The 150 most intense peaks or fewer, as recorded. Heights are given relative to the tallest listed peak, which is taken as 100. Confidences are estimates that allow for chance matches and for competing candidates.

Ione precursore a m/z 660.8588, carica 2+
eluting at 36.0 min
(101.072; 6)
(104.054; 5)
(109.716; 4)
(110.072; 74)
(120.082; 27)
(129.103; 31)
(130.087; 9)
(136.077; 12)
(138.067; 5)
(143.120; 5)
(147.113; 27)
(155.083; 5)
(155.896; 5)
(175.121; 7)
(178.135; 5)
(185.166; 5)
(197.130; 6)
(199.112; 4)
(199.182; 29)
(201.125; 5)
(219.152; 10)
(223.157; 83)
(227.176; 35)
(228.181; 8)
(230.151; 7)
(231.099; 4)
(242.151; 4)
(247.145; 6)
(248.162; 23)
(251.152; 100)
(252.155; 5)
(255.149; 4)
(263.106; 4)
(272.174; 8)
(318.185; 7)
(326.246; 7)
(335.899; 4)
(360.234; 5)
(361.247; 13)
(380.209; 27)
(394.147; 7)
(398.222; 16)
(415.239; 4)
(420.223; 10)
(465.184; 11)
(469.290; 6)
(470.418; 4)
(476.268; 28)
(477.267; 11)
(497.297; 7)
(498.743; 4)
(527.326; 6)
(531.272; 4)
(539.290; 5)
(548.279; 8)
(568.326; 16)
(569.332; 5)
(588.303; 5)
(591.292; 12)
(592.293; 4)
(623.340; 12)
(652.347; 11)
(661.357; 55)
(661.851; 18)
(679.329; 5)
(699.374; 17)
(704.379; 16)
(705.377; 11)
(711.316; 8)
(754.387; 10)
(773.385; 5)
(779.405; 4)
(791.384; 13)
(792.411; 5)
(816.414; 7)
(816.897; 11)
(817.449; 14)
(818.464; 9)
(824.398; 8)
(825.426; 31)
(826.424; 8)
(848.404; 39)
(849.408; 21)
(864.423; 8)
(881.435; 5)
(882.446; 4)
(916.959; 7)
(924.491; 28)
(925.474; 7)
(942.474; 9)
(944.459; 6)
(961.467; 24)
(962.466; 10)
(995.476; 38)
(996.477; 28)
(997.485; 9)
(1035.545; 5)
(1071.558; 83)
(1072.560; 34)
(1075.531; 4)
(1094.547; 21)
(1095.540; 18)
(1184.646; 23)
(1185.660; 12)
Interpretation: LLVFGGWQSASR
How sure: 0.99
Alternative assignments: nothing close
Mods: none | Theoretical neutral mass: 1319.6986 Da | Intensity explained: 22% | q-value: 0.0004 | Protein: Electron transfer flavoprotein subunit beta (C3Y92_01765, A0A4P6HH11) | Position in protein: 123-134
Annotated peaks:
101.072	Q immonium
120.082	F immonium
175.121	y1
199.182	a2
227.176	b2
228.181	b2 isotope
326.246	b3
420.223	y4
548.279	y5
652.347	parent-NH3^2+
791.384	y7
848.404	y8
849.408	y8 isotope
995.476	y9
996.477	y9 isotope
997.485	y9 2nd isotope
1094.547	y10
1095.540	y10 isotope

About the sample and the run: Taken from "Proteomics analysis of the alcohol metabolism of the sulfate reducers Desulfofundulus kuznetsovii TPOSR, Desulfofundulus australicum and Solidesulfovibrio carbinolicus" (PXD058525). The sample: material: cells; genotype: wild type; treatment: electron donor: methanol; dose: 20 mM; medium: sulfate basal medium with cobalt and vitamin B12; time: mid-exponential phase. Digestion: trypsin. Run on Orbitrap Exploris 480, fragmented with HCD.